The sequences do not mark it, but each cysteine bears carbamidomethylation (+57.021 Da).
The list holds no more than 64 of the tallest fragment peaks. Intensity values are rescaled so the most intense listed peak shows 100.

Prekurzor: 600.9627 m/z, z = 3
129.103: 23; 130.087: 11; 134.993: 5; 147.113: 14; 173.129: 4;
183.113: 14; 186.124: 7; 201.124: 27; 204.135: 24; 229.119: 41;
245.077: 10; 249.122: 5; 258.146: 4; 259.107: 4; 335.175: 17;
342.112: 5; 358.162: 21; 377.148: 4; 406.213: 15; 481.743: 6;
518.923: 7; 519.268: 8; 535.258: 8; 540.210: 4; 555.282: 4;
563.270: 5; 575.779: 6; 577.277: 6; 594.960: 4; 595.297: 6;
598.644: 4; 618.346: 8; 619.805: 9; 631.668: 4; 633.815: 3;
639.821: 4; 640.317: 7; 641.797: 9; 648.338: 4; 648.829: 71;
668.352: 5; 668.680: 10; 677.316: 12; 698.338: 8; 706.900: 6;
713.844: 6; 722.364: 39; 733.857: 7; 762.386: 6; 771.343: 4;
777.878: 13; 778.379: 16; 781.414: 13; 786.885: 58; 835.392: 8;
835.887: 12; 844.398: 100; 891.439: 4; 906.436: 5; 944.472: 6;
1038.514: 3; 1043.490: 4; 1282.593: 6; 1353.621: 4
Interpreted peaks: y1 +K 147.113, y2 +G 204.135, y3 +M 335.175, y4 +A 406.213, y5 +E 535.258, y6 +L 648.338, y7 +N 762.386, y9 +GS 906.436, y10 +H 1043.490, y12^2 +PR 648.829, y13^2 +F 722.364, y14^2 +E 786.885, y15^2 +D 844.398, y15^3 563.270, b2 +ID 229.119, b3 +E 358.162, b10^2 577.277, b11^2 +L 633.815, b12^2 +E 698.338, b13^2 +A 733.857, y1-H2O 129.103, y1-NH3 130.087, y2-H2O 186.124, y12-H2O^2 639.821, y12-NH3^2 640.317, y13-NH3^2 713.844, y14-H2O^2 777.878, y14-NH3^2 778.379, y15-H2O^2 835.392, y15-NH3^2 835.887, a2 201.124, parent-H2O^3 594.960, int(DE) 245.077, int(GSN) 259.107, parent-H2O^3 M+1 595.297
Candidate sequences:
1. IDEFPRHGSNLEAMGK, 0.99
Formula: C77H121N23O25S
Calculated mass: 1799.8625 Da
Precursor error: +2.1 ppm
Order not shown by the fragments: P5-R6, G8-S9

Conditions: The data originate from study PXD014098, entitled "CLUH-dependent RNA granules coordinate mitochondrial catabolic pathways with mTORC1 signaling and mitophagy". The specimen is from Mus musculus. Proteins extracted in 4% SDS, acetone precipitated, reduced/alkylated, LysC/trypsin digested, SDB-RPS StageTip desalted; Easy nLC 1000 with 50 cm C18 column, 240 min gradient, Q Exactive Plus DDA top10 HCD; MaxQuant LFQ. The sample: material: primary hepatocytes; genotype: liver-specific Cluh knockout. Cleavage enzyme: trypsin. Fragmentation = HCD.